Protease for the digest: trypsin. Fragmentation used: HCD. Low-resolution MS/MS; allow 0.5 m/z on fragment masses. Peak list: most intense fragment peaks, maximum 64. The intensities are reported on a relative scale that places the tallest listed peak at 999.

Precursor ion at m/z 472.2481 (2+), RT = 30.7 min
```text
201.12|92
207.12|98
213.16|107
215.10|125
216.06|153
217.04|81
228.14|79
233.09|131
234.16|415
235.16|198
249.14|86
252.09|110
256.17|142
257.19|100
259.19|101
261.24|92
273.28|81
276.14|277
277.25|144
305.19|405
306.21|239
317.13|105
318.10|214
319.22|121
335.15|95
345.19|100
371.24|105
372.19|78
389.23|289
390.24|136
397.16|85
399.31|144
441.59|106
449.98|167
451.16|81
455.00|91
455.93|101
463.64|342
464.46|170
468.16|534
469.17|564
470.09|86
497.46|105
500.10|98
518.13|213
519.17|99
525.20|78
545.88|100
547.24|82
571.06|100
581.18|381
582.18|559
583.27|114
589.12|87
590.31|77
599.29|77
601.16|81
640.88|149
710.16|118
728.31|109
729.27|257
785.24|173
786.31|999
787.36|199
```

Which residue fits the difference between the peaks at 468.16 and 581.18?
The two peaks differ by 113.02; this matches leucine or isoleucine (L/I), residue mass 113.08.

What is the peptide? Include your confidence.
  GTGFLYASK, probability 99%

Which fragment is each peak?
216.06 [b3], 234.16 [y2], 305.19 [y3], 345.19 [b4-H2O], 468.16 [y4], 581.18 [y5], 710.16 [b7], 728.31 [y6], 785.24 [y7]

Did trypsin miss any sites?
No.